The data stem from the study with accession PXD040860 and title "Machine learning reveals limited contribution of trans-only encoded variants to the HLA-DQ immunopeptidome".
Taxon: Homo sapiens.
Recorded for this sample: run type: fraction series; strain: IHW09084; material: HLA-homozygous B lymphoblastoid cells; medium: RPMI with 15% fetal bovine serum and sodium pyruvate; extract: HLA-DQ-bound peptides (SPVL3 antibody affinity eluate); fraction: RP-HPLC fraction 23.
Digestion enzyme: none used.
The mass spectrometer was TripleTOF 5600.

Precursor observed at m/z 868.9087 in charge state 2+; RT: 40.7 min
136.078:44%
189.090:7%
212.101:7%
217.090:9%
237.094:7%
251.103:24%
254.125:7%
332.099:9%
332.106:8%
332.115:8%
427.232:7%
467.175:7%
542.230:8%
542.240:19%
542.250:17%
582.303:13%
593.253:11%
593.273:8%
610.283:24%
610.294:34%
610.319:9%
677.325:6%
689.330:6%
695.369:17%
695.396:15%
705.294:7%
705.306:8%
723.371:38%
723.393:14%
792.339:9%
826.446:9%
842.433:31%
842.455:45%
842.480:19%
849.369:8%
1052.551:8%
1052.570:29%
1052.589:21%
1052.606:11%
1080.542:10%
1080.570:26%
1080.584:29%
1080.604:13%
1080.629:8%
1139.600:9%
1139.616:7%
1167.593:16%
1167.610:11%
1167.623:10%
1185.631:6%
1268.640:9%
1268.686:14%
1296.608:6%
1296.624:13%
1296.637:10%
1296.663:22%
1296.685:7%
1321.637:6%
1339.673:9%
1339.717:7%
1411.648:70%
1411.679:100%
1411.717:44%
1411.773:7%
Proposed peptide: (-17.03)-QDLNRIFPLSEDYSG
Confidence in the match: 0.90
Mods: cyclisation to pyroglutamate on the N-terminus
Calculated monoisotopic mass: 1735.8053 Da
Matched intensity: 32%
Bonds covered: 6 of 14
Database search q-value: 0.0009
Source protein: Serglycin (SRGN, P10124)
Location: 81-95
Neutral mass: 1735.803 Da
Stretches of unproven order: Q1-R5, F7-L9, Y13-G15
Peak assignments: 610.294 b5, 723.371 b6, 1080.584 b9, 1167.610 b10, 1296.663 b11, 1411.679 b12, 849.369 y8-H2O, 593.273 b5-NH3, 1052.589 a9, 1139.616 a10, 332.106 SED internal, 705.306 PLSEDY internal, 136.078 imm(Y)